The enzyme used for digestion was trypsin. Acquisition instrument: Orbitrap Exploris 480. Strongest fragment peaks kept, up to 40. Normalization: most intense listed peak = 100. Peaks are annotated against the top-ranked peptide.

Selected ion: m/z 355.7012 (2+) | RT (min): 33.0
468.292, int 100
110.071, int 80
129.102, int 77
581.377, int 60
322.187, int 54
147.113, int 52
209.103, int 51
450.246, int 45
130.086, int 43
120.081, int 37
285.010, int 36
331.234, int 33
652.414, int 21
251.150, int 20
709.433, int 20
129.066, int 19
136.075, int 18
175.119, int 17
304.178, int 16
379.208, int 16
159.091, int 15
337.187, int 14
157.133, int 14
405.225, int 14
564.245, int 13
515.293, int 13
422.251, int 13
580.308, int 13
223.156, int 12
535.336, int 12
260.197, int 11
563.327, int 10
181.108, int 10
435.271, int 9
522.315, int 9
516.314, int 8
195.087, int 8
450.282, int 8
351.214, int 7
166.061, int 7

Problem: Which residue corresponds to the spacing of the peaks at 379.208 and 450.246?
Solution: The step is 71.038; alanine (A) has residue mass 71.037 and matches it.

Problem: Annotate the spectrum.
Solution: {"y1 +K": 147.113, "b3 +QLH": 379.208, "b4 +A": 450.246, "y1-H2O": 129.102, "y1-NH3": 130.086, "a3": 351.214, "a4": 422.251, "int. LHA": 322.187, "immonium H": 110.071}

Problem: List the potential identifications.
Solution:
1. QLHAGGK (0.85)
2. none of these (0.15)

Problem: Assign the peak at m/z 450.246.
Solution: The peak at m/z 450.246 is the ion b4, which here means the first 4 residues (QLHA), charge 1+.

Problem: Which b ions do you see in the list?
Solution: b3 and b4.